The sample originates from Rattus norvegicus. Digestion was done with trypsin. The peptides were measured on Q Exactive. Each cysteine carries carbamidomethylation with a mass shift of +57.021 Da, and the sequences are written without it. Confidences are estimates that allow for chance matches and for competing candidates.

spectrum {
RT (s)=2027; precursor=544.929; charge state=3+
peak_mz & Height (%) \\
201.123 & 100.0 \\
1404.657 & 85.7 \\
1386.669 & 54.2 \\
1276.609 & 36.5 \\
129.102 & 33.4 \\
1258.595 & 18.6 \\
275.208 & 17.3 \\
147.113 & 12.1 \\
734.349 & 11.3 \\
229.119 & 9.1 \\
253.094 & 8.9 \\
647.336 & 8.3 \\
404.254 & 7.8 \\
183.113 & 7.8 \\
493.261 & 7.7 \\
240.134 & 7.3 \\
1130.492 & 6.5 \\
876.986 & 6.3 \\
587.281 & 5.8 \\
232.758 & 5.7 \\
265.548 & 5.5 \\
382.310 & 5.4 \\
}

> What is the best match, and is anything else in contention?
DLQTRDEQNEEKK [90%]

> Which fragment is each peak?
y1 at 147.113; y2 at 275.208; y3 at 404.254; y5 at 647.336; y10 at 1276.609; y11 at 1404.657; b2 at 229.119; y1-H2O at 129.102; y10-H2O at 1258.595; y11-H2O at 1386.669; a2 at 201.123

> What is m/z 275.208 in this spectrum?
The identity of the m/z 275.208 peak is y2: the last 2 residues (KK), charge 1+.

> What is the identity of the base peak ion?
The ion at m/z 201.123 is a2, corresponding to the first 2 residues (DL), charge 1+, minus CO.

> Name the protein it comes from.
Myosin-10 (Myh10, Q9JLT0), residues 1579 to 1591.

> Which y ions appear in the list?
y1, y2, y3, y5, y10 and y11.